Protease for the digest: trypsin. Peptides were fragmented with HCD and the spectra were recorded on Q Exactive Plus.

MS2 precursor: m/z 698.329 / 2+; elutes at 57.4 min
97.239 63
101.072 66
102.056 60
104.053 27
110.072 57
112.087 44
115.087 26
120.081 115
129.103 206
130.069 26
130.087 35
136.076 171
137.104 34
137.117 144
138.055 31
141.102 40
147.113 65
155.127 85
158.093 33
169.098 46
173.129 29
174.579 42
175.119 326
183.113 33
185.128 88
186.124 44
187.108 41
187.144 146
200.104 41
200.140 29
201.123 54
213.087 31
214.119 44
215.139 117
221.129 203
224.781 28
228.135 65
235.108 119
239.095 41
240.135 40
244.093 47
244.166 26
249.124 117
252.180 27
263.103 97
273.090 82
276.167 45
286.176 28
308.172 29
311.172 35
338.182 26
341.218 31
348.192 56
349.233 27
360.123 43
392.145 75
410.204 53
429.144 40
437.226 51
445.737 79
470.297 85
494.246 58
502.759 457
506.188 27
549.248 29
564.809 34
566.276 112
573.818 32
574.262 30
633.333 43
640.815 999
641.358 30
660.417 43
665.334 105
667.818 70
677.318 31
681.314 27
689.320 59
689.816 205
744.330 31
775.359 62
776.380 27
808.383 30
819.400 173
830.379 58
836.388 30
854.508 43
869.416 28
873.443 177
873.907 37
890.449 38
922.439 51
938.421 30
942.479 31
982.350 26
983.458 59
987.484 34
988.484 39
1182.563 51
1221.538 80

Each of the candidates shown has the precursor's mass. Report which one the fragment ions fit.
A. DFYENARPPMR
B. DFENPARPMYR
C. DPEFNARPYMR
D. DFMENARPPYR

B

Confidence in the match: high, 99%
Fragment ions:
- 102.056: Imm-E
- 104.053: Imm-M
- 112.087: Imm-R-NH3
- 120.081: Imm-F
- 136.076: Imm-Y
- 141.102: int(PA-CO)
- 158.093: y1-NH3
- 169.098: int(PA)
- 175.119: y1
- 235.108: a2
- 244.093: int(EN)
- 263.103: b2
- 338.182: y2
- 392.145: b3
- 437.226: y7-NH3^2
- 445.737: y7^2
- 494.246: y8-NH3^2
- 502.759: y8^2
- 506.188: b4
- 549.248: y4-NH3
- 566.276: y4
- 640.815: y10^2
- 689.320: parent-H2O^2
- 689.816: parent-NH3^2
- 830.379: b7
- 873.443: y7-NH3
- 987.484: y8-NH3
- 988.484: y8-NH3 13C
- 1221.538: b10